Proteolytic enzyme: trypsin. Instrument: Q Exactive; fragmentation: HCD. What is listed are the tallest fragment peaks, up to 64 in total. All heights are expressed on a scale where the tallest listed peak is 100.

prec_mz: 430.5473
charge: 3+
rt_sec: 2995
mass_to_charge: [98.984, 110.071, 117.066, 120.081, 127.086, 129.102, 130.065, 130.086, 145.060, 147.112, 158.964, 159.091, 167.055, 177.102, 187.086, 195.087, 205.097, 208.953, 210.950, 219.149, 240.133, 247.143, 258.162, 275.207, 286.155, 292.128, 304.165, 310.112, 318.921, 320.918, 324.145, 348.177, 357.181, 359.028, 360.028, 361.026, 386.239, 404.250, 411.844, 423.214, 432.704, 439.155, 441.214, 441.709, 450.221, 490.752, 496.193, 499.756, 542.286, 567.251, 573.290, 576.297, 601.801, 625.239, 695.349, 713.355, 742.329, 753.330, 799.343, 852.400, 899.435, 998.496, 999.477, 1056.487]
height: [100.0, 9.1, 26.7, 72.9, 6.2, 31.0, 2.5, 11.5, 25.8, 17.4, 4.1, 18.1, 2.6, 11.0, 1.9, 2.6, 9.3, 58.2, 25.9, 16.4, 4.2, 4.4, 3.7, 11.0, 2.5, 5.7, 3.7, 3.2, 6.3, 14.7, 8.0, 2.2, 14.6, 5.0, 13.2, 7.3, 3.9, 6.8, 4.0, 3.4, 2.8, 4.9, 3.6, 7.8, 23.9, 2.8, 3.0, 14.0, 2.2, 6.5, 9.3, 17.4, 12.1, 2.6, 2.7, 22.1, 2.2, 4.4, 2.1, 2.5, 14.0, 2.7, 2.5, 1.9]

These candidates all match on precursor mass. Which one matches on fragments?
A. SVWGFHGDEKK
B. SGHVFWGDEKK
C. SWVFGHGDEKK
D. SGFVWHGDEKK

D, that is, SGFVWHGDEKK.

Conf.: 0.99
Explained peaks: y1 +K 147.11 | y2 +K 275.21 | y3 +E 404.25 | y5 +GD 576.30 | y6 +H 713.36 | y6^2+ 357.18 | y7 +W 899.44 | y7^2+ 450.22 | y8 +V 998.50 | y8^2+ 499.76 | y9^2+ +F 573.29 | y10^2+ +G 601.80 | b2 +SG 145.06 | b3 +F 292.13 | y1-H2O 129.10 | y1-NH3 130.09 | y3-H2O 386.24 | y6-H2O 695.35 | y6-H2O^2+ 348.18 | y7-H2O^2+ 441.21 | y7-NH3^2+ 441.71 | y8-H2O^2+ 490.75 | a2 117.07 | internal GF-CO 177.10 | internal HG 195.09 | internal GF 205.10 | internal FV-CO 219.15 | internal FV 247.14 | internal VW 286.16 | internal GFV 304.17 | internal HGD 310.11 | internal WH 324.15 | internal VWH 423.21 | internal HGDE 439.16 | internal WHGD 496.19 | imm H 110.07 | imm F 120.08 | imm W 159.09